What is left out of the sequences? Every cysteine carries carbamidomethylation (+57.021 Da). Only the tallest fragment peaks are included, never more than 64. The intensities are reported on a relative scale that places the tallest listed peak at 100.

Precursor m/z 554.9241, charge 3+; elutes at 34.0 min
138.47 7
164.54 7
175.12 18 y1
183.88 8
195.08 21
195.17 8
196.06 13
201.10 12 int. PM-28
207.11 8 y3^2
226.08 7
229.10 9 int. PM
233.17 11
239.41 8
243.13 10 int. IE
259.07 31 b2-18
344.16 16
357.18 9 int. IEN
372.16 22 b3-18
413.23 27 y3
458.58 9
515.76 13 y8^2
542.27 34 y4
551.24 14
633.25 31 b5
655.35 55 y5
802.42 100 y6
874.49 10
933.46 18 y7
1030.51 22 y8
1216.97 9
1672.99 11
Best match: EM(ox)IENPMFIETHR [0.99]
Modified residues: oxidation on M2
Mass error: -2.2 ppm
Bond coverage: 7 of 12
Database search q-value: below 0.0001
From protein: Oxidoreductase domain protein (Fjoh_3447, A5FEA6)
Protein positions: 131-143
Neutral mass: 1661.750 Da

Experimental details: Source species: Flavobacterium johnsoniae UW101. The sample: strain: UW101; extract: SDS-PAGE gel bands, trypsin digest. The protease used was trypsin. The mass spectrometer used for acquisition was Orbitrap Fusion Lumos.